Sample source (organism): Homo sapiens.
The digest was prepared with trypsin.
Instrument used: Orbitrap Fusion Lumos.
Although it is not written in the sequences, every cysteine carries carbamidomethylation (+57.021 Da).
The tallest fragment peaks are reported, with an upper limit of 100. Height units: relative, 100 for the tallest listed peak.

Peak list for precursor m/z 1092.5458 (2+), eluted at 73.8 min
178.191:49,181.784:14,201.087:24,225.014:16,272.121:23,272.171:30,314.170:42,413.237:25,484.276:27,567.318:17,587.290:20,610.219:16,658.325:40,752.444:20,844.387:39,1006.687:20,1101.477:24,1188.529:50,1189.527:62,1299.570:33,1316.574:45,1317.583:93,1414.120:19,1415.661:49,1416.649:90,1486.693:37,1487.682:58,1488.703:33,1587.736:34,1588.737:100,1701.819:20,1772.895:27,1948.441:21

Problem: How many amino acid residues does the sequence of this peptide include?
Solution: Number of residues: 23.

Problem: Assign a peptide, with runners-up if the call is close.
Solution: AELVALTAVQSEQGEAGGGGSPR
Confidence in the match: 99%
Next best: nothing close

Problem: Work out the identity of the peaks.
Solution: y2 (272.171), y7 (587.290), y8 (658.325), y10 (844.387), y12 (1101.477), y13 (1188.529), y14 (1316.574), y15 (1415.661), y16 (1486.693), y17 (1587.736), b2 (201.087), b3 (314.170), b4 (413.237), b5 (484.276), y14-NH3 (1299.570), y13 isotope (1189.527)

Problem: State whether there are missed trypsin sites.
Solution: None were missed.

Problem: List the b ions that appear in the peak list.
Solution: b2, b3, b4 and b5.